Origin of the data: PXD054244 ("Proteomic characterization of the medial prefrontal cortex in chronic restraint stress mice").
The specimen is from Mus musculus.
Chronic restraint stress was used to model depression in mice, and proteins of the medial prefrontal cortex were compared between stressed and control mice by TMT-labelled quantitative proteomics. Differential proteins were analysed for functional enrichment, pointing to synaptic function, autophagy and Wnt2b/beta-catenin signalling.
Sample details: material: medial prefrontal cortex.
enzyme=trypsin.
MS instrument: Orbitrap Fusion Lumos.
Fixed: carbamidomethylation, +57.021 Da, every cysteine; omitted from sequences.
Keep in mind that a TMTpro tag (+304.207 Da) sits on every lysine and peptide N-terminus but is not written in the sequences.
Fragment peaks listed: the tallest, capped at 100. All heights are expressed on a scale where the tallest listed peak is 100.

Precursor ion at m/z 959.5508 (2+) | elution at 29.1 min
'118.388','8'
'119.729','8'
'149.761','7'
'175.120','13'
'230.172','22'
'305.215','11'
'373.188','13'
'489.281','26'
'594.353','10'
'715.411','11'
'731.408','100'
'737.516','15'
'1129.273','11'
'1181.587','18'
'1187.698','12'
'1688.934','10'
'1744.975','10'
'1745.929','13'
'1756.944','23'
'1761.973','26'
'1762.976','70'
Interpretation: KATYDIEVNTR (0.90)
Formula: C72[13C]14H142N18[15N]4O26 | Precursor error: +2.8 ppm | Observed mass: 1917.087 Da
Fragment ions: 175.12 = y1+, 489.28 = y4+, 731.41 = y6+, 1181.59 = y10+, 737.52 = b1+, 1187.70 = b5+, 594.35 = b5++, 715.41 = b7++, 373.19 = y3-NH3+, 305.22 = cleaved tag